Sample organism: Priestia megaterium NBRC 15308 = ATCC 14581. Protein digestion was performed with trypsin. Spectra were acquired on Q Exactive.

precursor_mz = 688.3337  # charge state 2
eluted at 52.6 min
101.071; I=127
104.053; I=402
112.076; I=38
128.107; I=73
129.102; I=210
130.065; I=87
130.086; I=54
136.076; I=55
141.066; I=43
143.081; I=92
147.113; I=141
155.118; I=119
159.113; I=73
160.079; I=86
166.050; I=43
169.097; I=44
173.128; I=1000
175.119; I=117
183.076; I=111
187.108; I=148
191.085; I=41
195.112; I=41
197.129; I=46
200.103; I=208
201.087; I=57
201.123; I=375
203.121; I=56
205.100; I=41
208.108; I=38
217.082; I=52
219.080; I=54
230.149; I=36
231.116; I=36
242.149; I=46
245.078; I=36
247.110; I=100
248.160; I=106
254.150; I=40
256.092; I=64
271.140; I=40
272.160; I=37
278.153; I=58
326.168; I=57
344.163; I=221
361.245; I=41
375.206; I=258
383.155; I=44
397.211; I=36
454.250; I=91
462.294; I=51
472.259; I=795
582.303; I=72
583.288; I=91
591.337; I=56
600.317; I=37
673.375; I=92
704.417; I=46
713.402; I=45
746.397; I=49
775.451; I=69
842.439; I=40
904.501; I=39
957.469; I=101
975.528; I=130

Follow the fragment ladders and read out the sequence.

The 2+ precursor ion, m/z 688.3337, has neutral mass 1374.653 Da.

Starting from water plus a proton (19.018), the y series reads from the C-terminus:
y1 147.113: +128.095 = K
y2 278.153: +131.040 = M
y3 375.206: +97.053 = P
y4 472.259: +97.053 = P
y5 600.317: +128.058 = Q
y6 713.402: +113.085 = L/I
y7 842.439: +129.037 = E
y8 957.469: +115.030 = D
From the final y ion to the full peptide (MH+): 418.19 = unidentified residues

Together the steps give {418.19}DELQPPMK, with each open stretch written as its mass. Each L may be isoleucine.

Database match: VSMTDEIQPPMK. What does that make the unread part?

418.19 Da is VSMT, whose residues add up to 418.189.
Total: 1374.652 Da calculated, 1374.653 Da from the precursor.

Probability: 99%
Peaks accounted for: immonium Q 101.071, immonium M 104.053, y1-H2O+ 129.102, y1-NH3+ 130.086, y1+ 147.113, a2+ 159.113, b2-H2O+ 169.097, b2+ 187.108, y2+ 278.153, y3+ 375.206, y4-H2O+ 454.250, y4+ 472.259, y5-NH3+ 583.288, y5+ 600.317, y6+ 713.402, y7+ 842.439, y8+ 957.469